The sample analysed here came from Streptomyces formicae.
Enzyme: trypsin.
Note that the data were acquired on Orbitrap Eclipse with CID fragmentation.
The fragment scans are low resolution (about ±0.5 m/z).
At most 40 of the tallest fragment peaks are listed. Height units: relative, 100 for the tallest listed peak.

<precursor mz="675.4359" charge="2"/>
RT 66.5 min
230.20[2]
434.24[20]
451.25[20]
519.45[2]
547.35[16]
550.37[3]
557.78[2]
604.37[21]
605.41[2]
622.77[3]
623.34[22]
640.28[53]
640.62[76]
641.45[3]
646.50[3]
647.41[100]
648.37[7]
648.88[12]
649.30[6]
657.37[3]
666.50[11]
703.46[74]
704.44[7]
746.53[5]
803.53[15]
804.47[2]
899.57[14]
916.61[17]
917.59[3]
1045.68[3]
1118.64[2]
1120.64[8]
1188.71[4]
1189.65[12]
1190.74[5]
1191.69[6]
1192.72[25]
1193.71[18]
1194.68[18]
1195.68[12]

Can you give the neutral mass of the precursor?
1348.857 Da, i.e. (m/z − 1.00728) × 2.

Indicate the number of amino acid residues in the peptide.
Number of residues: 7.

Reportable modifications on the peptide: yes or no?
Yes: a TMTpro tag on the N-terminus and a TMTpro tag on K7.

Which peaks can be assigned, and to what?
451.25: y(1)+, 550.37: y(2)+, 647.41: y(3)+, 746.53: y(4)+, 803.53: y(5)+, 916.61: y(6)+, 434.24: b(1)+, 547.35: b(2)+, 604.37: b(3)+, 703.46: b(4)+, 899.57: b(6)+, 519.45: a(2)+, 666.50: p-H2O++, 605.41: b(3)+ M+1, 648.37: y(3)+ M+1, 704.44: b(4)+ M+1, 804.47: y(5)+ M+1, 917.59: y(6)+ M+1

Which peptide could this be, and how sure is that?
* (tmtpro)-ELGVPVK(tmtpro) [confident, 99%]

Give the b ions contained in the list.
b1, b2, b3, b4 and b6.

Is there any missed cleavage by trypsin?
Zero missed sites.

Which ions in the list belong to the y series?
y1, y2, y3, y4, y5 and y6.

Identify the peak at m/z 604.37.
Peak at m/z 604.37, assigned b(3)+: the first 3 residues (ELG), charge 1+.